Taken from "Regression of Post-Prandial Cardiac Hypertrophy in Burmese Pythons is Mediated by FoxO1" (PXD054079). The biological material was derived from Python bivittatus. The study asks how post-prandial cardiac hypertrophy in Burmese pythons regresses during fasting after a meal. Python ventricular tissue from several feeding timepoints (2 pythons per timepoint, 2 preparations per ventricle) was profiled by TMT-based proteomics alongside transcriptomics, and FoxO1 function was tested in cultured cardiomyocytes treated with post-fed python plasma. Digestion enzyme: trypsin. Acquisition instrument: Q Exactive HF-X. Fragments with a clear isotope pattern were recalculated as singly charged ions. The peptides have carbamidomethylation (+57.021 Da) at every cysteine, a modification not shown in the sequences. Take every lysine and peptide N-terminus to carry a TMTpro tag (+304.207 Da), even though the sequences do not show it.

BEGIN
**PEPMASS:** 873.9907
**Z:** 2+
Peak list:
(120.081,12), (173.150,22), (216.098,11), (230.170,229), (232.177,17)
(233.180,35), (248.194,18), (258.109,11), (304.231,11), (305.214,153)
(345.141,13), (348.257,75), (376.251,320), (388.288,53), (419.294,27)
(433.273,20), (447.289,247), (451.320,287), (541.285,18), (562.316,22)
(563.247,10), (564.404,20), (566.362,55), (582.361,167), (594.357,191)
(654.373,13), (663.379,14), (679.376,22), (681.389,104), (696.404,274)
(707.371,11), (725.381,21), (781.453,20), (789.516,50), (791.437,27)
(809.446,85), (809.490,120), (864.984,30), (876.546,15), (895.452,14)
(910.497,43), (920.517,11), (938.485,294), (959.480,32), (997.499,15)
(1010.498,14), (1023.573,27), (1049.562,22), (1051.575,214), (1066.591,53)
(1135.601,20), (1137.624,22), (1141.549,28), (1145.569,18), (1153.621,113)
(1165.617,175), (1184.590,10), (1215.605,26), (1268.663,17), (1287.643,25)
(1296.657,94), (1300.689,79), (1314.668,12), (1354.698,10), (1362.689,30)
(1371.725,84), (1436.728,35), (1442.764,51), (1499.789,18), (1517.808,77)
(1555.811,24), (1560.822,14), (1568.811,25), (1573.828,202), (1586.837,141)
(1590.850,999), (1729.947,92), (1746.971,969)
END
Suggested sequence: AAFSQEINMK (confident)
Modifications: only the fixed ones
Calculated monoisotopic mass: 1745.9631 Da
Share of listed intensity explained: 64%
Bond coverage: 9 of 9
Protein: Flotillin (FLOT2, A0A9F2WM40)
Residues: 212-221
Protein's organism: Python bivittatus
Residues the ladder does not order: none
Ions assigned: 451.320 [y1] | 582.361 [y2] | 696.404 [y3] | 809.490 [y4] | 1066.591 [y6] | 1153.621 [y7] | 1300.689 [y8] | 1371.725 [y9] | 376.251 [b1] | 447.289 [b2] | 594.357 [b3] | 681.389 [b4] | 809.446 [b5] | 938.485 [b6] | 1051.575 [b7] | 1165.617 [b8] | 1296.657 [b9] | 679.376 [y3-NH3] | 920.517 [y5-H2O] | 1049.562 [y6-NH3] | 1135.601 [y7-H2O] | 1354.698 [y9-NH3] | 663.379 [b4-H2O] | 791.437 [b5-H2O] | 348.257 [a1] | 419.294 [a2] | 566.362 [a3] | 781.453 [a5] | 910.497 [a6] | 1023.573 [a7] | 1137.624 [a8] | 1268.663 [a9] | 864.984 [p-H2O²⁺] | 1746.971 [p] | 216.098 [int. SQ] | 258.109 [int. QE] | 345.141 [int. SQE] | 120.081 [immonium F] | 305.214 [whole tag]